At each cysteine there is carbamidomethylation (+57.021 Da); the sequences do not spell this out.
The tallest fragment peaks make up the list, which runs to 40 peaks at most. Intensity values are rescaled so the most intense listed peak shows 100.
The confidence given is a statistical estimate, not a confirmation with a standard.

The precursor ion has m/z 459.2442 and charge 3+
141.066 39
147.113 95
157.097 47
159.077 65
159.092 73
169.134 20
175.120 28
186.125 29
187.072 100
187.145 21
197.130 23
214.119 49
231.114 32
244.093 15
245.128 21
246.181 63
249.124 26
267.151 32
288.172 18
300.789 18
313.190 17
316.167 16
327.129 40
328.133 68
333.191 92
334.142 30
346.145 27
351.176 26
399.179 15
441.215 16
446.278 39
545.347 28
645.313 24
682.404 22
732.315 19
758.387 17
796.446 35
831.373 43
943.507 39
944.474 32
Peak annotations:
147.113  y1+ +K
333.191  y2+ +W
446.278  y3+ +I
545.347  y4+ +V
682.404  y5+ +H
796.446  y6+ +N
943.507  y7+ +F
157.097  b2+ +VG
831.373  b7+
316.167  y2-NH3+
334.142  internal GEF
351.176  internal NHV
399.179  internal FNH
159.092  imm. W
Peptide call: VGEFFNHVIWK
Posterior probability: 99%
Modified residues: none | Theoretical neutral mass: 1374.7085 Da | Precursor error: +1.7 ppm | Protein match: Phosphatidylinositol-3-phosphatase SAC1 (Sacm1l, Q9ES21) | Measured neutral mass: 1374.711 Da

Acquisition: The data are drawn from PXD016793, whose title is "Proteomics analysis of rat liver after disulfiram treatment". This one is from Rattus norvegicus. Recorded for this sample: strain: Sprague-Dawley; material: liver; treatment: none (standard diet alone); dose: 0 mg/kg body weight; medium: standard diet; time: 12 weeks. Protease used: trypsin. For these measurements the instrument was Q Exactive and fragmentation was done by HCD.